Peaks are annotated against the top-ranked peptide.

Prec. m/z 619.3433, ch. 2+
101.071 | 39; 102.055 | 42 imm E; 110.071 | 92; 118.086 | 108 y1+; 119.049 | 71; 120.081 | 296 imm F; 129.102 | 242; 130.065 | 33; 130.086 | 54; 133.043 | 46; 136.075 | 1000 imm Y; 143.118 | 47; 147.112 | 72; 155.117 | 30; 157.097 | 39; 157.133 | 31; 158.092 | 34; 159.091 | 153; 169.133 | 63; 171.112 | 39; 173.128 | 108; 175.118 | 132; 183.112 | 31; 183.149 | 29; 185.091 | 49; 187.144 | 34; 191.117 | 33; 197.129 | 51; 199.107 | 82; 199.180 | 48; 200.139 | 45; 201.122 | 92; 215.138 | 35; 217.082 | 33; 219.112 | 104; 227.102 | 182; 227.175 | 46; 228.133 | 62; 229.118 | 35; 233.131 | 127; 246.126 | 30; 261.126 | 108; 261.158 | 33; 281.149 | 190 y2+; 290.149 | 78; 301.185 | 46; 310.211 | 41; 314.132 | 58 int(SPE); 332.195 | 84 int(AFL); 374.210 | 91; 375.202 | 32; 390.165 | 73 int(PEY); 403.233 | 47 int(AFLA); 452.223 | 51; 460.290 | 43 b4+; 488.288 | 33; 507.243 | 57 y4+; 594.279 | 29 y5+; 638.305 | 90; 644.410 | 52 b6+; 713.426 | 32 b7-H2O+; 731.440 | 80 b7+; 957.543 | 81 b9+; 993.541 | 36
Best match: LKAFLASPEYV, probability 99%
Modified residues: none | Elemental formula: C60H92N12O16 | Theoretical neutral mass: 1236.6754 Da | Explained intensity: 42% | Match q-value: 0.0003 | Protein's organism: Homo sapiens | Observed mass: 1236.672 Da | Specificity: one end was not made by the enzyme | Residues the ladder does not order: L1-F4, L5-A6, P8-E9

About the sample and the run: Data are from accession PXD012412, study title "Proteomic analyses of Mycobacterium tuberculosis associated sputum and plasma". Organisms in this study: Mycobacterium tuberculosis and Homo sapiens. Sample conditions: extract: FASP tryptic digest. Digested with trypsin. Instrument used: Q Exactive. Fragmentation used: HCD.